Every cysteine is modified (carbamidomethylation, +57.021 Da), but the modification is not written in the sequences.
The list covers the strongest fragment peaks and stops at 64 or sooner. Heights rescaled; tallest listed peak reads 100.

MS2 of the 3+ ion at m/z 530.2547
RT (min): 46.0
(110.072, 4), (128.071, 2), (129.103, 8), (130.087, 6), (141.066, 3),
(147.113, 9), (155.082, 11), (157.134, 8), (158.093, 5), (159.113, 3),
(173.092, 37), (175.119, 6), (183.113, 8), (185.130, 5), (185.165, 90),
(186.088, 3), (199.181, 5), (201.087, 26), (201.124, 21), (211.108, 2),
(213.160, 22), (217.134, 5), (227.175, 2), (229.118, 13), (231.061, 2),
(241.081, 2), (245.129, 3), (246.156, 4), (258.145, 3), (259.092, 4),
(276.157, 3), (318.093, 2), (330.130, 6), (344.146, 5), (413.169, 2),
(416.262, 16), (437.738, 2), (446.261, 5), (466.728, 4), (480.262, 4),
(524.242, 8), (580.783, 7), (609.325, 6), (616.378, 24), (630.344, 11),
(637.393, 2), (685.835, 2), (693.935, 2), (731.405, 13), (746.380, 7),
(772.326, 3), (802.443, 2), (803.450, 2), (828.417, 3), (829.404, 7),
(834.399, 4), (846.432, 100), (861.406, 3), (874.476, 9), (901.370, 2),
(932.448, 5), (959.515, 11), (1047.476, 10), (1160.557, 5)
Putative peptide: AEEVLDADHYGLEK [secure]
PTMs: none
Intensity explained: 27%
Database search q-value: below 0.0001
Species: Paracoccus denitrificans
Precursor neutral mass: 1587.742 Da
Order not shown by the fragments: A1-E2, G11-L12
Fragment matches: Imm-H at 110.072 | y1-H2O at 129.103 | y1-NH3 at 130.087 | y1 at 147.113 | a2 at 173.092 | b2 at 201.087 | y2-H2O at 258.145 | y2 at 276.157 | b3 at 330.130 | y4 at 446.261 | y8++ at 466.728 | y9++ at 524.242 | y10++ at 580.783 | y5 at 609.325 | y12-H2O++ at 685.835 | y6 at 746.380 | y7 at 861.406 | y8 at 932.448 | y9 at 1047.476 | y10 at 1160.557

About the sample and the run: Organism(s): Paracoccus denitrificans PD1222. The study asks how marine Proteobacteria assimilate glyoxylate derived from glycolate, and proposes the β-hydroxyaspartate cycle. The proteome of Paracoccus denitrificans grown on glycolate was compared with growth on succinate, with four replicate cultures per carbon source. Digestion was done with trypsin. Mass spectrometer used: Q Exactive.